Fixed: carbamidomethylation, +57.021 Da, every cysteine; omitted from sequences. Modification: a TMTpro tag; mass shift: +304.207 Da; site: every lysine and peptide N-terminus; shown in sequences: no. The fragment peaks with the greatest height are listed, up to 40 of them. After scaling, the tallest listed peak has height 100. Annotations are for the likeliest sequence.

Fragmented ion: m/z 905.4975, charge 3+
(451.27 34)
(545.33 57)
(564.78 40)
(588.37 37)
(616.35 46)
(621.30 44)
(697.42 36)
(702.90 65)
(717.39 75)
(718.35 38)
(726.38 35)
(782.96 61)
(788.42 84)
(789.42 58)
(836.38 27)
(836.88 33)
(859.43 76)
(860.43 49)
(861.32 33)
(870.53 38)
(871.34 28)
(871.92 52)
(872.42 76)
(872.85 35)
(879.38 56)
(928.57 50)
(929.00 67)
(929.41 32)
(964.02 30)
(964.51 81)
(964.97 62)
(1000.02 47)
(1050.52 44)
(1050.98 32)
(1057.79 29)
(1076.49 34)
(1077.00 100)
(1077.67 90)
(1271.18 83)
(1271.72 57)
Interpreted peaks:
  545.33 y4
  616.35 y5 +A
  717.39 y6 +T
  788.42 y7 +A
  859.43 y8 +A
  588.37 b3 +LAV
  1057.79 b8
  836.88 b14++
  872.42 b15++ +A
  929.00 b16++ +I
  964.51 b17++ +A
  1000.02 b18++ +A
  1050.52 b19++ +T
  1271.18 b23++
  718.35 y6 iso1
  860.43 y8 iso1
Ranking: {"LAVPVMAAALDEEGAIAATAEQLR": 0.90}
Modifications: only the fixed ones
Elemental formula: C112[13C]7H201N29[15N]2O38S
Monoisotopic mass: 2713.4645 Da
Matched intensity: 45%
Source protein: Putative secreted protein (KY5_0969, A0A291Q3B4)
Protein positions: 208-231
Protein's organism: Streptomyces formicae
Precursor neutral mass: 2713.471 Da
Residues whose order the peaks leave open: L1-V3, P4-A8, A9-G14, E21-L23

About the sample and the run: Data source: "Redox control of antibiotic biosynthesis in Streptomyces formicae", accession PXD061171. Source species: Streptomyces formicae. Sample conditions: material: whole-cell biomass; medium: SFM agar; time: 5 days growth. Enzyme: trypsin. MS instrument: Orbitrap Eclipse | fragmentation: CID. Fragments were measured at unit resolution, so match them within 0.5 m/z.